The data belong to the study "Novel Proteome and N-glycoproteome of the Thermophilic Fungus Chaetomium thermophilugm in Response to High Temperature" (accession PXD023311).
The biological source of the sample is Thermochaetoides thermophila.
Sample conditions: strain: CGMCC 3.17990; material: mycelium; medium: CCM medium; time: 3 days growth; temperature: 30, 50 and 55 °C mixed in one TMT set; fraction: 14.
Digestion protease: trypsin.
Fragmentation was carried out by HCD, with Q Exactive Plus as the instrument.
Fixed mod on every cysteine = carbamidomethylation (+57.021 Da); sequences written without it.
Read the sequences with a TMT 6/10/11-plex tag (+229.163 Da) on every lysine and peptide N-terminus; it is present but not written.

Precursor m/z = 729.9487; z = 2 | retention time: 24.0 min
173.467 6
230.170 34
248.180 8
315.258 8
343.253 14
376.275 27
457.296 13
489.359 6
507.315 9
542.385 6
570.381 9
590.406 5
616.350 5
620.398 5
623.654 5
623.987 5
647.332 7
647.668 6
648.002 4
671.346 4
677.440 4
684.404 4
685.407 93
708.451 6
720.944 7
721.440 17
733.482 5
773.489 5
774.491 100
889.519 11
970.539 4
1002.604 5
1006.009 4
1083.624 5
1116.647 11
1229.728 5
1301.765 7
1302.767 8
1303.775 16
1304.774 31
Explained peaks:
- y1 +K, 376.275
- y2 +I, 489.359
- y3 +T, 590.406
- y4 +S, 677.440
- y5 +P, 774.491
- y6 +D, 889.519
- y7 +L, 1002.604
- y8 +N, 1116.647
- b1 +L, 343.253
- b2 +N, 457.296
- b3 +L, 570.381
- b4 +D, 685.407
- b7 +PST, 970.539
- b8 +I, 1083.624
- a1, 315.258
- a3, 542.385
- precursor-H2O++, 720.944
- precursor-NH3++, 721.440
- tag ion, 230.170
Peptide candidates:
  LNLDPSTIK (high)
PTMs: only the fixed ones
Elemental formula: C60[13C]8H117N13[15N]2O19
Calculated monoisotopic mass: 1457.8859 Da
Explained intensity: 71%
Bond coverage: 8 of 8
Measured neutral mass: 1457.883 Da
Residues the ladder does not order: none